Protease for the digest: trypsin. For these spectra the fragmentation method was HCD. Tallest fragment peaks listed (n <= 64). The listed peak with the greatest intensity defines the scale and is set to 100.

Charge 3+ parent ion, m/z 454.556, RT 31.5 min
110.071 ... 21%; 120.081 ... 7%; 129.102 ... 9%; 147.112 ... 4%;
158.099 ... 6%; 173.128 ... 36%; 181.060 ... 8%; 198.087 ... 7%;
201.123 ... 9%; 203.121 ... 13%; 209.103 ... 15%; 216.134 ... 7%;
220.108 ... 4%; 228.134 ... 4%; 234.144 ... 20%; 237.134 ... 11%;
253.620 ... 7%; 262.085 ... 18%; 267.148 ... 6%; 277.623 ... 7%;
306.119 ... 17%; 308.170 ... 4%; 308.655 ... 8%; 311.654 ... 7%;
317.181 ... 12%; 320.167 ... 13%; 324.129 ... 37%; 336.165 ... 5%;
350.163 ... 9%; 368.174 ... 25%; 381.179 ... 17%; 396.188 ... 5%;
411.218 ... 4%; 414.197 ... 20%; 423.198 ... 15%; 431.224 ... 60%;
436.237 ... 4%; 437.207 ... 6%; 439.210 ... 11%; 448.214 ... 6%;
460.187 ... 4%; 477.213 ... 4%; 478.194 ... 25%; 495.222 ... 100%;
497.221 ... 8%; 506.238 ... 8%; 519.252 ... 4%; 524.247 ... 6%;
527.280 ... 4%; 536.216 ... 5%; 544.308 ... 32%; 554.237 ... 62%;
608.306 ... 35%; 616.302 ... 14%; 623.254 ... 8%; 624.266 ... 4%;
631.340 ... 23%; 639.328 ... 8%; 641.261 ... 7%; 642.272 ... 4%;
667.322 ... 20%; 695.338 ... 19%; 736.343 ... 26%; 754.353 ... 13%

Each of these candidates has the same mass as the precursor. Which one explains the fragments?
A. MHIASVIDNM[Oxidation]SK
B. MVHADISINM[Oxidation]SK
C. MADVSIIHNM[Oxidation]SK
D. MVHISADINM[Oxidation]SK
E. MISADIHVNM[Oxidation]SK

Which one? B, MVHADISINM[Oxidation]SK. For the b and y ions, the match counts are 6 for A, 13 for B, 4 for C, 9 for D and 4 for E.

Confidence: 0.99
Peak annotations: 495.222 is y4, 554.237 is b5, 431.224 is y4-CH4SO, 324.129 is internal HAD, 173.128 is internal IS-CO, 608.306 is y5, 544.308 is y5-CH4SO, 736.343 is b7-H2O, 478.194 is y4-NH3, 368.174 is b3, 631.340 is y6-CH4SO, 110.071 is imm H, 667.322 is b6, 234.144 is y2, 695.338 is y6, 262.085 is internal NM[Oxidation], 381.179 is y3, 423.198 is internal VHAD, 209.103 is internal HA, 754.353 is b7, 203.121 is a2, 317.181 is y3-CH4SO, 237.134 is internal VH, 439.210 is b4, 129.102 is y1-H2O, 201.123 is internal IS, 350.163 is b3-H2O, 639.328 is a6, 277.623 is b5++, 216.134 is y2-H2O, 147.112 is y1, 308.170 is internal VHA, 477.213 is y4-H2O, 411.218 is a4, 220.108 is b4++, 228.134 is internal IN